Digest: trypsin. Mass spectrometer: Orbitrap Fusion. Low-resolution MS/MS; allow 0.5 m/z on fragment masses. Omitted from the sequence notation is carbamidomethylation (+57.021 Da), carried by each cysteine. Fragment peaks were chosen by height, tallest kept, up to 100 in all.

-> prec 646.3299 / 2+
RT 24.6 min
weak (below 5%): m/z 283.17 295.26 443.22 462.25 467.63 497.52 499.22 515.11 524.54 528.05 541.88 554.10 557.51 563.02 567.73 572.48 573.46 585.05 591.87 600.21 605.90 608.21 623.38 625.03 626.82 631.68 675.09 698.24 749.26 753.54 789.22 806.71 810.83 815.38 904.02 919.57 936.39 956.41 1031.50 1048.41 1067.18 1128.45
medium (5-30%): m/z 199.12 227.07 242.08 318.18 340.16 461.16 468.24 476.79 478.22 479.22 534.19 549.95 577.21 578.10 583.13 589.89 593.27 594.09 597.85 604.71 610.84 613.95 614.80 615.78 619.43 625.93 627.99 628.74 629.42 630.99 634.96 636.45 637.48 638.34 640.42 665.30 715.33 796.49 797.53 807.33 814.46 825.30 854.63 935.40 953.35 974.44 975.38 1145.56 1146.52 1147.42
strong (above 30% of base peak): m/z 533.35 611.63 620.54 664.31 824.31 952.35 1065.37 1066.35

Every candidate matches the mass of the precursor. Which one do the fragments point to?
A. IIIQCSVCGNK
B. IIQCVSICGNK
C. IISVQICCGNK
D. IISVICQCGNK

Choose A, IIIQCSVCGNK.

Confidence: 99%
Ion assignments:
a2	199.12
b2	227.07
y3	318.18
b3	340.16
y4-NH3	461.16
y4-NH3 13C	462.25
b4	468.24
y8 2+	476.79
y4	478.22
y4 13C	479.22
y9 2+	533.35
y5	577.21
y5 13C	578.10
y10 2+	589.89
precursor-H2O 2+	637.48
y6	664.31
y6 13C	665.30
b6-NH3	698.24
b6	715.33
b7-H2O	796.49
y7-NH3	807.33
b7	814.46
b7 13C	815.38
y7	824.31
y7 13C	825.30
y8-NH3	935.40
y8-NH3 13C	936.39
y8	952.35
y8 13C	953.35
b8-H2O	956.41
b8	974.44
b8 13C	975.38
b9	1031.50
y9-NH3	1048.41
y9	1065.37
y9 13C	1066.35
b10-NH3	1128.45
b10	1145.56